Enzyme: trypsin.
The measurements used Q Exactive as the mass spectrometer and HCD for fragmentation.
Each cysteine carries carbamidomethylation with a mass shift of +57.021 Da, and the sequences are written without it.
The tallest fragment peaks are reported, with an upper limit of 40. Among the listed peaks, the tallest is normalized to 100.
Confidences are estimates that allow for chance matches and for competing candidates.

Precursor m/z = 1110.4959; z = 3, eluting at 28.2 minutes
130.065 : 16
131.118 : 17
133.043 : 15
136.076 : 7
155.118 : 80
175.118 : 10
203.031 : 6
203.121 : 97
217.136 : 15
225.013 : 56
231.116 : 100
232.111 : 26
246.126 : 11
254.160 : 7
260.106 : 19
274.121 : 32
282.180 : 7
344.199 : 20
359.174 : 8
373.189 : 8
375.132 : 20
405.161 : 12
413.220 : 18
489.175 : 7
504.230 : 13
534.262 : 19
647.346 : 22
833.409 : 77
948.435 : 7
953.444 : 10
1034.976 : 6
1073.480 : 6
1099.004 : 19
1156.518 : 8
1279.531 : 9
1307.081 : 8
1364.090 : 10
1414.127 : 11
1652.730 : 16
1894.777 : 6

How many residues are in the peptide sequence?
30 amino acid residues.

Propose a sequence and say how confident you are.
VMICVDNWDGAYPRPIYGNCDGEIGGTSGR, probability 99%

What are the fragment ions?
231.116 is b2; 203.121 is a2; 833.409 is y9; 274.121 is internal IC; 232.111 is internal CV-CO; 647.346 is y7; 375.132 is internal CVD; 344.199 is b3; 1099.004 is y21++; 534.262 is y6; 260.106 is internal CV; 1652.730 is y16; 133.043 is Imm-C(cam); 504.230 is b4; 405.161 is internal MIC; 246.126 is internal IC-CO; 175.118 is y1; 953.444 is y18++; 1364.090 is y25++; 1279.531 is y13; 1156.518 is y22++; 373.189 is internal ICV; 254.160 is internal PR; 948.435 is y10; 136.076 is Imm-Y; 489.175 is internal CVDN; 1034.976 is y19++

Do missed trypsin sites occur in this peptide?
No missed cleavages.

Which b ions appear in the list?
b2, b3 and b4.

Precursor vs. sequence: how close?
Using the theoretical m/z of 1110.4973, one obtains an error of -1.2 ppm.

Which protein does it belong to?
Hydrazine synthase subunit alpha (kuste2861, Q1Q0T2, Kuenenia stuttgartiensis), residues 284 to 313.